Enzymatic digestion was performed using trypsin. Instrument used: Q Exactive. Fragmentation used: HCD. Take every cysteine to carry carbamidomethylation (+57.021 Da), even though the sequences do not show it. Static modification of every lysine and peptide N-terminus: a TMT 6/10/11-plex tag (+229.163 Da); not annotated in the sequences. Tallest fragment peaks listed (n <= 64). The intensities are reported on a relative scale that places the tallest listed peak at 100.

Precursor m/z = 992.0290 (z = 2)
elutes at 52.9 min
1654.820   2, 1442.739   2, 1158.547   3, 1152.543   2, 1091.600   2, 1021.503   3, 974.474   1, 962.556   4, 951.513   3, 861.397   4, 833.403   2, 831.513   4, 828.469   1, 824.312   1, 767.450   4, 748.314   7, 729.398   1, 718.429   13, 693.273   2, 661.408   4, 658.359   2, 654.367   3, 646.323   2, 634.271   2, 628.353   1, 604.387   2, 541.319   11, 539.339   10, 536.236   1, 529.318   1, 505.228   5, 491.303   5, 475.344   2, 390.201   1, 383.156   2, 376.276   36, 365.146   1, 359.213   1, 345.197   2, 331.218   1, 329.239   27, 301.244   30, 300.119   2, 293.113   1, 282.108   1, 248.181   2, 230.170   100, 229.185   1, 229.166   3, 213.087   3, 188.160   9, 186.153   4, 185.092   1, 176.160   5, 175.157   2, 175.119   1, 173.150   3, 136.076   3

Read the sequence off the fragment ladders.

The precursor is at m/z 992.0290, its charge is 2+, and its neutral mass is 1982.043 Da.

y ladder, starting at 19.018 for water plus a proton, read from the C-terminus:
y1 376.276: +357.258 = K(+229.16)
y2 491.303: +115.027 = D
y3 604.387: +113.084 = L/I
y4 661.408: +57.021 = G
y5 718.429: +57.021 = G
y6 831.513: +113.084 = L/I
y7 962.556: +131.043 = M
y8 1091.600: +129.044 = E
y 1442.739: +351.139 = a gap that this step does not resolve
y 1654.820: +212.081 = possibly D + P (order not shown)
The whole peptide (MH+) lies 328.23 above the last y ion, matching V with the terminal +229.16

We read the b series from the N-terminus, starting from a proton (1.007):
b1 329.239: +328.232 = V with the terminal +229.16
b3 541.319: +212.080 = possibly D + P (order not shown)
b4 628.353: +87.034 = S
b5 729.398: +101.045 = T
b7 1021.503: +292.105 = possibly E + Y (order not shown)
b8 1152.543: +131.040 = M

Across the two ladders, b 729.398 to the complement of y 1091.600: 163.06 = Y

So far the sequence reads V<gap 212.080>STYEMLGGLDK, with masses in place of the unread parts. I and L are not distinguished.

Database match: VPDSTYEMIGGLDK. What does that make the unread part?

212.080: PD, 212.080 by calculation
Its calculated mass is 1982.044 Da, and the precursor gives 1982.043.

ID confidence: high, 99%
Fragment matches: 136.076 Y immonium, 185.092 internal-PD-CO, 213.087 internal-PD, 230.170 whole tag, 282.108 internal-PDS-H2O, 293.113 internal-YE, 300.119 internal-PDS, 301.244 a1, 329.239 b1, 376.276 y1, 491.303 y2, 541.319 b3, 604.387 y3, 628.353 b4, 661.408 y4, 693.273 internal-PDSTYE, 718.429 y5, 729.398 b5, 831.513 y6, 962.556 y7, 1021.503 b7, 1091.600 y8, 1152.543 b8, 1442.739 y11, 1654.820 y13